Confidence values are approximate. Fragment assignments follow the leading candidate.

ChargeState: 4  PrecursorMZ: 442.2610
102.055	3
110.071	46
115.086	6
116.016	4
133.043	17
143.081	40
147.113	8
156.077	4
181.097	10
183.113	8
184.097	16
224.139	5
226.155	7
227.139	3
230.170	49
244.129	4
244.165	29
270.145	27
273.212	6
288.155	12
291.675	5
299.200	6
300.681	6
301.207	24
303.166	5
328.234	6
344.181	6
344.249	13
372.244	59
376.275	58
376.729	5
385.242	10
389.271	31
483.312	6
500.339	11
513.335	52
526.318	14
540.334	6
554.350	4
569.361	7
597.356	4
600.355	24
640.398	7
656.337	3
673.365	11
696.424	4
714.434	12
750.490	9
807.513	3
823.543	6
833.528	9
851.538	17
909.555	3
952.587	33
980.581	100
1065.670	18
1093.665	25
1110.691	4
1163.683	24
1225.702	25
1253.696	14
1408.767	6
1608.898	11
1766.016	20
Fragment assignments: y(1) (376.28), y(2) (513.34), y(3) (673.37), b(2) (750.49), b(3) (851.54), b(4) (980.58), b(5) (1093.67), b(6) (1253.70), y(3)-NH3 (656.34), b(3)-H2O (833.53), a(3) (823.54), a(4) (952.59), a(5) (1065.67), a(6) (1225.70), p (1766.02), int TEL (344.18), Imm-E (102.06), Imm-H (110.07), Imm-C(cam) (133.04), cleaved tag (230.17)
Candidates:
1) [TMT6plex]-YK[TMT6plex]TELC[Carbamidomethyl]HK[TMT6plex] - 0.99
Formula: C71[13C]12H135N16[15N]3O20S
Calculated mass: 1765.0165 Da
Error: -0.9 ppm
Matched intensity: 51%
Protein's organism: Homo sapiens
Observed mass: 1765.015 Da
Stretches of unproven order: Y1-K2

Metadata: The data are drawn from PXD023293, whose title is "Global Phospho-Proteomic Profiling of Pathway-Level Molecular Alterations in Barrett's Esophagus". Biological source: Homo sapiens. The sample: material: esophageal biopsy; multiplexed: Barrett's esophagus, paired adjacent normal and non-Barrett's control biopsies. Proteolytic enzyme: trypsin. Measured on Q Exactive HF-X. Fragments with a clear isotope pattern were recalculated as singly charged ions.